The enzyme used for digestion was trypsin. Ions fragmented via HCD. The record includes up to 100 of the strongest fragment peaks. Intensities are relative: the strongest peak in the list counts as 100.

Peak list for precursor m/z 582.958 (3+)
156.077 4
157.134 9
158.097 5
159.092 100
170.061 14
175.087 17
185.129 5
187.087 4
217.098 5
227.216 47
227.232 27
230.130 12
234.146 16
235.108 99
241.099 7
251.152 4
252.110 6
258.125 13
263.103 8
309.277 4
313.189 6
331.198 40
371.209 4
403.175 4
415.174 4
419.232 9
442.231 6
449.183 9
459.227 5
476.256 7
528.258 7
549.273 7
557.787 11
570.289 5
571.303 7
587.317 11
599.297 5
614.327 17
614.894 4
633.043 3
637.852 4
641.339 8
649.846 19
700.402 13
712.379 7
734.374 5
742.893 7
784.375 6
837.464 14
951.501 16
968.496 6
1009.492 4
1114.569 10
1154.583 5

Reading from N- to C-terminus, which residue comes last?
Lysine (K)

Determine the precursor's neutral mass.
Result 1745.852 Da; calc: (m/z − 1.00728) × 3.

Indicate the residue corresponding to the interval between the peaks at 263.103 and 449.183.
Between the peaks lies a gap of 186.080, matching tryptophan (W), for which the residue mass is 186.079.

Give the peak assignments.
y2 +SK = 234.146 | y3 +P = 331.198 | y4(2+) +Q = 230.130 | y5 +Q = 587.317 | y6 +I = 700.402 | y7 +H = 837.464 | y7(2+) = 419.232 | y8 +N = 951.501 | y8(2+) = 476.256 | y9 +Y = 1114.569 | y9(2+) = 557.787 | y10(2+) +L = 614.327 | y11(2+) +A = 649.846 | y12(2+) +W = 742.893 | b2 +DF = 263.103 | b3 +W = 449.183 | y3-18 = 313.189 | y4-17 = 442.231 | y5-17 = 570.289 | y9-17(2+) = 549.273 | y11-17(2+) = 641.339 | y12-17(2+) = 734.374 | a2 = 235.108 | int. AL-28 = 157.134 | int. AL = 185.129 | int. HI = 251.152 | int. NH = 252.110 | int. WA = 258.125 | int. WAL = 371.209 | int. YNH = 415.174 | int. LYNH = 528.258 | imm W = 159.092

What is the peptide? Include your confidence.
DFWALYNHIQQPSK
Conf.: near certain
Other candidates: -

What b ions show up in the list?
b2 and b3.

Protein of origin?
Eukaryotic translation initiation factor 4E family member 1c isoform X1 (eif4e1c, A0AC58H109), residues 84 to 97.

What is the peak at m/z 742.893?
Ion: y12(2+). m/z: 742.893. Corresponds to the last 12 residues (WALYNHIQQPSK), charge 2+.

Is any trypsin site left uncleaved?
Zero missed sites.